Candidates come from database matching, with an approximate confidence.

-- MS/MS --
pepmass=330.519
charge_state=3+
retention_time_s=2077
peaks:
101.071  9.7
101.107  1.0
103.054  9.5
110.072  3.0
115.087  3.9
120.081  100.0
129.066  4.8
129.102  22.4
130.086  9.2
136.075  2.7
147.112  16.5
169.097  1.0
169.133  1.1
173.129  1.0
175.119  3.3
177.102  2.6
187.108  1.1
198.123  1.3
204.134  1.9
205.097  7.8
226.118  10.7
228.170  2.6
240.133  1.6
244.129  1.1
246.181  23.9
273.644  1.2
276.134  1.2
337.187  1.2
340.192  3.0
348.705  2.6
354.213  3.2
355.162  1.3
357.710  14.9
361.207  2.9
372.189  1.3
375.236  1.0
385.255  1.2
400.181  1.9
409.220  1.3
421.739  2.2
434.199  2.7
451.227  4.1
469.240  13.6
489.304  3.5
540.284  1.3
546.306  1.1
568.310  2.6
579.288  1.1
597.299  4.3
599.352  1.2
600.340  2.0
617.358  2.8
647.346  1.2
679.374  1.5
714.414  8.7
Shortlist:
* FGAPQKDVK 99%
Modified residues: none
Elemental formula: C45H72N12O13
Share of listed intensity explained: 82%
Bond coverage: 8 of 8
Protein match: Trifunctional enzyme subunit alpha, mitochondrial (HADHA, P40939)
Residues: 354-362
Precursor neutral mass: 988.535 Da
Ions assigned:
101.07 imm(Q)
101.11 imm(K)
120.08 imm(F)
129.07 int GA
129.10 y1-H2O
130.09 y1-NH3
147.11 y1
169.10 int AP
177.10 a2
198.12 int PQ-CO
205.10 b2
226.12 int PQ
228.17 y2-H2O
244.13 int KD
246.18 y2
276.13 b3
348.71 y6-H2O²⁺
354.21 int PQK
357.71 y6²⁺
361.21 y3
372.19 int QKD
421.74 y8²⁺
469.24 int PQKD
489.30 y4
568.31 int PQKDV
599.35 y5-H2O
600.34 y5-NH3
617.36 y5
714.41 y6

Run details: Sample source (organism): Homo sapiens. Experimental condition: material: cell line; strain: OVCA433. The proteins underwent trypsin digestion. Fragmentation mode: HCD.